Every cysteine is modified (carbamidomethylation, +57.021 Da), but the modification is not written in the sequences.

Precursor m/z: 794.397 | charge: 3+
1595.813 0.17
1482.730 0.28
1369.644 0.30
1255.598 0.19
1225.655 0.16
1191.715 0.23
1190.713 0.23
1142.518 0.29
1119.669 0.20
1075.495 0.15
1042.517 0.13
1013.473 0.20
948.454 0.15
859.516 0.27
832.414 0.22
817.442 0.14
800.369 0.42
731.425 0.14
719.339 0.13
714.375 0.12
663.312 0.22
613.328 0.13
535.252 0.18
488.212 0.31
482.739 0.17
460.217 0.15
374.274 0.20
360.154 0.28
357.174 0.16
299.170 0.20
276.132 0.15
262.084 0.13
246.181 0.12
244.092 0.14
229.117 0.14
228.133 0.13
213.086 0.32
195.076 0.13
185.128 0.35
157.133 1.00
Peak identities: 157.133 a2 | 185.128 b2 | 213.086 int PD | 228.133 int IN | 244.092 int EN | 276.132 int FQ | 299.170 b3 | 357.174 int NIE | 360.154 int PDF | 488.212 int PDFQ | 535.252 y4 | 663.312 y5 | 714.375 int PDFQLL | 800.369 y6 | 1013.473 y8 | 1142.518 y9 | 1255.598 y10 | 1369.644 y11 | 1595.813 y13
Leading candidate: AINPDFQLLNIENVHQMQEK
Confidence: 0.99
Mods: none | Bonds covered: 10 of 19 | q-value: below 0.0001 | Taxon: Flavobacterium johnsoniae | Order taken from the database: A1-I2, P4-Q7, N13-V14, M17-K20

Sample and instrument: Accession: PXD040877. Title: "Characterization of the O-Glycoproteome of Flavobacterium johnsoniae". Source species: Flavobacterium johnsoniae UW101. The sample: strain: UW101; material: soluble fraction; extract: SDS-PAGE gel bands, trypsin digest. Proteolytic enzyme: trypsin. The instrument used was Orbitrap Fusion Lumos.